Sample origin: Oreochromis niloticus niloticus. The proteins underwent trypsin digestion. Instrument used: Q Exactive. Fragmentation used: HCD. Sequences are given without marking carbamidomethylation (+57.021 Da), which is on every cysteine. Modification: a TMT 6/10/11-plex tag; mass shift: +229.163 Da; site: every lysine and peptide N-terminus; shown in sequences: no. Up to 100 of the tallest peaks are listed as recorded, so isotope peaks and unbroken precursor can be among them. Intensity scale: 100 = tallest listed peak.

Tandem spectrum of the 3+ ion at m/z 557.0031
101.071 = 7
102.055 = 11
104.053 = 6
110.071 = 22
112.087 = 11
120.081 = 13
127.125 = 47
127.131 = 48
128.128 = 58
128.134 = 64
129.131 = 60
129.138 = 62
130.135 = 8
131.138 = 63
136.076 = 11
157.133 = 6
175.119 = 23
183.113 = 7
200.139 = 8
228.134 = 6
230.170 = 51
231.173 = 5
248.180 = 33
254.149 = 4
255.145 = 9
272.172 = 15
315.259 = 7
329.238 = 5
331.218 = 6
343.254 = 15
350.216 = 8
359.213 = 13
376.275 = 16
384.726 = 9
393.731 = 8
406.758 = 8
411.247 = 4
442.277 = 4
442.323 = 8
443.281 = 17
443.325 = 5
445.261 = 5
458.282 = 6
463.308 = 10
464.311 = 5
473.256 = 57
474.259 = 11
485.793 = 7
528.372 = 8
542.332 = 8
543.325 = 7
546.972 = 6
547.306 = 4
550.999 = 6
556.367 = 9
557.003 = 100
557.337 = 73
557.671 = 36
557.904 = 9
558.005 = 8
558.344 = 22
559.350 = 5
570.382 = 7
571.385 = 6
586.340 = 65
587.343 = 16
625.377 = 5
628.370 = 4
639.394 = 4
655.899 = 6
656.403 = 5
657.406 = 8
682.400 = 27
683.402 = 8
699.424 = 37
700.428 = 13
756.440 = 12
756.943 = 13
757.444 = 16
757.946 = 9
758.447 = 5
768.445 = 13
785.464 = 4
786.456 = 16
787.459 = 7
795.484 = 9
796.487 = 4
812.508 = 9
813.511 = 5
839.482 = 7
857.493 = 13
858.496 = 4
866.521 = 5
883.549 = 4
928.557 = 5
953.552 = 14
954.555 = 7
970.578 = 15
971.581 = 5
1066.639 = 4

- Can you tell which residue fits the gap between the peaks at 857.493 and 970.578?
  For a gap of 113.085, the match is leucine or isoleucine (L/I), with residue mass 113.084.

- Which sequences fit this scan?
  ENIISALGTIRPR
Confidence: 0.99

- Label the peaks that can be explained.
  102.055 [imm E], 112.087 [imm R-NH3], 127.125 [tag reporter], 127.131 [tag reporter], 128.128 [tag reporter], 128.134 [tag reporter], 129.131 [tag reporter], 129.138 [tag reporter], 130.135 [tag reporter], 131.138 [tag reporter], 175.119 [y1], 200.139 [internal-NI-CO], 228.134 [internal-NI], 230.170 [tag ion], 231.173 [tag ion 13C], 255.145 [y2-NH3], 272.172 [y2], 331.218 [a1], 350.216 [y6++], 359.213 [b1], 406.758 [y7++], 411.247 [y3-NH3], 442.277 [y8++], 445.261 [a2], 473.256 [b2], 474.259 [b2 13C], 485.793 [y9++], 542.332 [y10++], 550.999 [precursor-H2O+++], 557.003 [precursor+++], 557.337 [precursor+++ 13C], 557.671 [precursor+++ 13C2], 558.005 [precursor+++ 13C3], 586.340 [b3], 587.343 [b3 13C], 625.377 [y5-NH3], 655.899 [y12++], 656.403 [y12++ 13C], 682.400 [b4-NH3], 683.402 [b4-NH3 13C], 699.424 [b4], 700.428 [b4 13C], 768.445 [b5-H2O], 786.456 [b5], 787.459 [b5 13C], 795.484 [y7-NH3], 796.487 [y7-NH3 13C], 812.508 [y7], 813.511 [y7 13C], 839.482 [b6-H2O], 857.493 [b6], 858.496 [b6 13C], 866.521 [y8-NH3], 883.549 [y8], 953.552 [b7-NH3], 954.555 [b7-NH3 13C], 970.578 [b7], 971.581 [b7 13C], 1066.639 [y10-NH3]